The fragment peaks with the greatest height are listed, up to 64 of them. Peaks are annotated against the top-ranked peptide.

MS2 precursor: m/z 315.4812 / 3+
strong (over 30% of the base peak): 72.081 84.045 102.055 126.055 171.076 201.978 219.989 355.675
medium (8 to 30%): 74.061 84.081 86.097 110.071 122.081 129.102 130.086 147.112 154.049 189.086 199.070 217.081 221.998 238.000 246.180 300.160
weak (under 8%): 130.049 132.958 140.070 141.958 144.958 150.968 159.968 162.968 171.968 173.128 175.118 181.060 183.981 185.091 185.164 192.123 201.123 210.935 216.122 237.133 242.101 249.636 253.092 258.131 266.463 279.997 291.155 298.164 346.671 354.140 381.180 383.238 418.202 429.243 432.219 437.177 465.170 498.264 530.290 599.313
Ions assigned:
| m/z | ion |
|---|---|
| 147.112 | y1 |
| 74.061 | y1(2+) |
| 246.180 | y2 |
| 383.238 | y3 |
| 192.123 | y3(2+) |
| 498.264 | y4 |
| 249.636 | y4(2+) |
| 599.313 | y5 |
| 300.160 | y5(2+) |
| 217.081 | b2 |
| 129.102 | y1-18 |
| 130.086 | y1-17 |
| 291.155 | y5-18(2+) |
| 355.675 | y6-18(2+) |
| 199.070 | b2-18 |
| 102.055 | a1 |
| 189.086 | a2 |
| 354.140 | int(TDH) |
| 72.081 | Imm-V |
| 84.045 | Imm-E-18 |
| 84.081 | Imm-K-17 |
| 110.071 | Imm-H |
ID: ESETDHVK (confident)
Modified residues: none; Chemical formula: C38H61N11O17; Matched intensity: 49%; Backbone bonds with an ion: 6 of 7; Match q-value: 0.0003; From protein: Serum amyloid P-component (Apcs, P12246); Protein positions: 34-41; Species: Mus musculus; Residues the ladder does not order: E1-S2

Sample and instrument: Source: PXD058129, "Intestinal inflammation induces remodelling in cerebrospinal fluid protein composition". organism=Mus musculus. Recorded for this sample: material: cerebrospinal fluid; extract: ENRICH-iST bead enrichment. Cleaved with trypsin. Run on Q Exactive.